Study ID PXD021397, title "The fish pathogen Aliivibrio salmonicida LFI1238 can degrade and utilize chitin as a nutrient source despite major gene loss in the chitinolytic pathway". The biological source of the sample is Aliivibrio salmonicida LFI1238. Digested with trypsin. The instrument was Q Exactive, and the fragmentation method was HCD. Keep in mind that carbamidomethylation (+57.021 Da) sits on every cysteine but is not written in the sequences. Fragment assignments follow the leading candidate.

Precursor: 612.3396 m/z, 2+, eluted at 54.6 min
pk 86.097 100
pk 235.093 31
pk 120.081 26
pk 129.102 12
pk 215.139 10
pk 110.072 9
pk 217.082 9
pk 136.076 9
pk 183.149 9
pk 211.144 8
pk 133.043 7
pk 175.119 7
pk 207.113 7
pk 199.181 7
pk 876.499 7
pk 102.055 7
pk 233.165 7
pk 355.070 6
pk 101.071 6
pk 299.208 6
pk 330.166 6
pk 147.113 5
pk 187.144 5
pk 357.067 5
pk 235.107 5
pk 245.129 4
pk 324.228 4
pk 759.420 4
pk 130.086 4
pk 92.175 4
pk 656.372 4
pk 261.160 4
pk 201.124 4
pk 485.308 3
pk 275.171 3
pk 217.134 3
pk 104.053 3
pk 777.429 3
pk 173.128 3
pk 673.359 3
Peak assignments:
* 235.093 = y2
* 299.208 = b3
* 777.429 = b7
* 876.499 = b8
* 217.082 = y2-H2O
* 330.166 = y3-H2O
* 673.359 = b6-NH3
* 759.420 = b7-H2O
* 183.149 = int LP-CO
* 187.144 = int LT-CO
* 207.113 = int FS-CO
* 211.144 = int LP
* 215.139 = int LT
* 217.134 = int PF-CO
* 235.107 = int FS
* 245.129 = int PF
* 86.097 = immonium L/I
* 120.081 = immonium F
Rank 1: KGLPFFSVLTD
Confidence: 0.80
Also possible: none of these, 0.20
Observed mass: 1222.665 Da